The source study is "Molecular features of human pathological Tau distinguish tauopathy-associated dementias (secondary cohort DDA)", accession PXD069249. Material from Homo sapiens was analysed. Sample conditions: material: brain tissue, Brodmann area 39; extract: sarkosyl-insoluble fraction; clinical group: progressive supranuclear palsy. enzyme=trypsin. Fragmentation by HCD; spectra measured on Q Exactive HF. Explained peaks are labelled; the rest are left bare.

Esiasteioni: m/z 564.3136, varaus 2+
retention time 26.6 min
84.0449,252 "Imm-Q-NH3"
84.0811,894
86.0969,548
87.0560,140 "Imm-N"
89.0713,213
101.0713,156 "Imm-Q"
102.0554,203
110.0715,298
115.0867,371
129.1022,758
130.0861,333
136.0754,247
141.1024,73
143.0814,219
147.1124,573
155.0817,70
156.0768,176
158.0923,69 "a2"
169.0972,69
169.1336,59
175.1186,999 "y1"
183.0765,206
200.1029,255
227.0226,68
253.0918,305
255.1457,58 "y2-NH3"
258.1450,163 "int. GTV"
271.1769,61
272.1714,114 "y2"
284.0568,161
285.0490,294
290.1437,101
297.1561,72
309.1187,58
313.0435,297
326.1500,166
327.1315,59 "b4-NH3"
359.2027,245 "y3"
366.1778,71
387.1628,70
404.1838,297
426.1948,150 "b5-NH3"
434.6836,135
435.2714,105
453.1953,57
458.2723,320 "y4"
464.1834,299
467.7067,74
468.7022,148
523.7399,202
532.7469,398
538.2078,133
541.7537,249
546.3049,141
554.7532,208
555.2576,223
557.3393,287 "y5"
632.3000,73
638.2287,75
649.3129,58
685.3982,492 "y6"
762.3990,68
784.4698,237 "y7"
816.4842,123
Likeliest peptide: ANGTVQVVSPR
How sure: 98%
Molecular formula: C47H82N16O16; Theoretical neutral mass: 1126.6095 Da; Mass error: +2.8 ppm; Share of listed intensity explained: 27%; Backbone bonds with an ion: 7 of 10; Protein's organism: Homo sapiens; Neutral mass: 1126.613 Da; Residues whose order the peaks leave open: A1-T4